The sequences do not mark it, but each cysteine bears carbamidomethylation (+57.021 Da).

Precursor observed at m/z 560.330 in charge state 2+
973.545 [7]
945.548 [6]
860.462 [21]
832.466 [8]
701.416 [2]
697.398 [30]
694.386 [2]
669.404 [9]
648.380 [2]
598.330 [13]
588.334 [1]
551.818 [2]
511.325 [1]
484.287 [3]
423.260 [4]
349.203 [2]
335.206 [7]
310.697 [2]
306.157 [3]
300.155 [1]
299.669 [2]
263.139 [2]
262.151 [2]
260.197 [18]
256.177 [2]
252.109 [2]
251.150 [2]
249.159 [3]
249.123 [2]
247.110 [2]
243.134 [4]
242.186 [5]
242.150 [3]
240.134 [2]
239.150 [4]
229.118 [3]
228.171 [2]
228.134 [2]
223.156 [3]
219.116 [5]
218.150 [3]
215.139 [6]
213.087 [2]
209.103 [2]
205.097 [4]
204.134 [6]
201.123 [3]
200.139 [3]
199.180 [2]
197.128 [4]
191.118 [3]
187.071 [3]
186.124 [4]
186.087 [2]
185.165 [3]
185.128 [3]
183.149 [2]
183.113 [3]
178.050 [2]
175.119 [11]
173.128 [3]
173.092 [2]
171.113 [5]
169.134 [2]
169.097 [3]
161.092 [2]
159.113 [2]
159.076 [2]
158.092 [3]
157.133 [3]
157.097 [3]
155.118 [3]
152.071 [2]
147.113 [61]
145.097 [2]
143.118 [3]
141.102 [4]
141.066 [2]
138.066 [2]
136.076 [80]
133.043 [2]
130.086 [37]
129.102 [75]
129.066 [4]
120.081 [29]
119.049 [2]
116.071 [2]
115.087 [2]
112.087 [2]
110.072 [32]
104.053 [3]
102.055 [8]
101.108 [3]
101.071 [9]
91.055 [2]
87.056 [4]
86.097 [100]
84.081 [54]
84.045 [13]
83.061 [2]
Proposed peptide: VRVENVYLK
Confidence in the match: 0.99
Formula: C51H86N14O14
Calculated mass: 1118.6448 Da
Bonds covered: 6 of 8
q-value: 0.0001
Source protein: DNA-binding protein (VSAL_I0628, B6ENH2)
Location: 59-67
Explained peaks:
147.113 y1+
260.197 y2+
423.260 y3+
256.177 b2+
484.287 b4+
598.330 b5+
299.669 b5++
697.398 b6+
349.203 b6++
860.462 b7+
973.545 b8+
129.102 y1-H2O+
130.086 y1-NH3+
242.186 y2-H2O+
239.150 b2-NH3+
669.404 a6+
832.466 a7+
945.548 a8+
551.818 prec-NH3++
201.123 internal-VE-CO
229.118 internal-VE
263.139 internal-VY
84.045 imm E-H2O
84.081 imm K-NH3
86.097 imm L/I
87.056 imm N
101.108 imm K
102.055 imm E
112.087 imm R-NH3
136.076 imm Y

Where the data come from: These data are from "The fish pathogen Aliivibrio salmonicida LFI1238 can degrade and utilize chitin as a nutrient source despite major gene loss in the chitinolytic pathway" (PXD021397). This one is from Aliivibrio salmonicida LFI1238. Cleaved with trypsin. Fragmentation: HCD; instrument: Q Exactive.